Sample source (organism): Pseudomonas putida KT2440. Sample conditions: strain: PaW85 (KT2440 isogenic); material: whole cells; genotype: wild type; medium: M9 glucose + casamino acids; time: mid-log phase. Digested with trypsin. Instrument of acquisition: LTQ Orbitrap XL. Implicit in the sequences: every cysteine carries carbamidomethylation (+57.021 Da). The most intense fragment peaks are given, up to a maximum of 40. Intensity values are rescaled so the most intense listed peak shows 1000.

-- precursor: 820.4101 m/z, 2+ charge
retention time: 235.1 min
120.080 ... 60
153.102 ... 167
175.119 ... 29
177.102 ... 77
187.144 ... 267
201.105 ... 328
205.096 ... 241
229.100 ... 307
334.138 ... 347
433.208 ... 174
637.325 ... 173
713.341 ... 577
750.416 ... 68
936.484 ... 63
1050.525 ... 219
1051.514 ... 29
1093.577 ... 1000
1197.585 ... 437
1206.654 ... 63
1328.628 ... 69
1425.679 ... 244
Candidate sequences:
- TLPMFNDALSFVER (prob. 0.99)
Mods: none
Calculated monoisotopic mass: 1638.8076 Da
Bond coverage: 8 of 13
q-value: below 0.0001
Protein match: Small ribosomal subunit protein uS2 (rpsB, Q88MI0)
Residues: 46-59
Protein's organism: Pseudomonas putida
Order taken from the database: T1-L2, D7-A8, S10-E13
Peak identities: 120.080 (imm. F), 175.119 (y1), 187.144 (a2), 201.105 (internal PM-CO), 229.100 (internal PM), 637.325 (y5), 713.341 (y12++), 750.416 (y6), 936.484 (y8), 1050.525 (y9), 1197.585 (y10), 1328.628 (y11), 1425.679 (y12)